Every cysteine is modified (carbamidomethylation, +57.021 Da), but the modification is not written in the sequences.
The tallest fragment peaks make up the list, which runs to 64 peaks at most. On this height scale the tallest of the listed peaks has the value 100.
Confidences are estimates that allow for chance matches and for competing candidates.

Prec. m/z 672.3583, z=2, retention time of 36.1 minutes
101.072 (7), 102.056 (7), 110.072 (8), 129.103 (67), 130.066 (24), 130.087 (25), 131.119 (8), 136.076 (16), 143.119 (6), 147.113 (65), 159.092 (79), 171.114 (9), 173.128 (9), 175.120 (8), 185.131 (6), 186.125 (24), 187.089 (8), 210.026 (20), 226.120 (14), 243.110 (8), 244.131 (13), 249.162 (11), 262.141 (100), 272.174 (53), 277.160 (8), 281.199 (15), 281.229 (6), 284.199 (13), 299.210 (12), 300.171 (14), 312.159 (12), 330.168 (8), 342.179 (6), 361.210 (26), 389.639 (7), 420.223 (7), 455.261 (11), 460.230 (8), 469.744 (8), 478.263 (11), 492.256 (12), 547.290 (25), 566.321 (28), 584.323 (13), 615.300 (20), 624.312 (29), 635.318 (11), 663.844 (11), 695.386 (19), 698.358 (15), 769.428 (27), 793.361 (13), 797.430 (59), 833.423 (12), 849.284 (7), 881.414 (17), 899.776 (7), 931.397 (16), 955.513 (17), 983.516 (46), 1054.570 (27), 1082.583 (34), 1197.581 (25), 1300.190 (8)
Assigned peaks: y1 +K (147.113); y2 +D (262.141); y3 +V (361.210); y4 +W (547.290); b5 (584.323); b6 +N (698.358); b7 +V (797.430); b8 +W (983.516); b8^2+ (492.256); b9 +V (1082.583); b10 +D (1197.581); y1-H2O (129.103); y1-NH3 (130.087); y2-H2O (244.131); a8 (955.513); precursor-NH3^2+ (663.844); immonium Q (101.072); immonium E (102.056); immonium W (159.092)
Peptide: IQRGENVWVDK
Assignment confidence: secure
Next best: none
Mods: none
Molecular formula: C59H94N18O18
Theoretical neutral mass: 1342.6993 Da
Mass error: +2.0 ppm
Share of listed intensity explained: 51%
Cleavages seen: 6 of 10
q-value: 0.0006
Observed mass: 1342.702 Da
Order taken from the database: I1-E5

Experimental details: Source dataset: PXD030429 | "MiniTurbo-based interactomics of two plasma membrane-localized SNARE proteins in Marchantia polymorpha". This one is from Marchantia polymorpha. Proteins were subjected to digestion with trypsin. Which instrument and fragmentation? Q Exactive and HCD.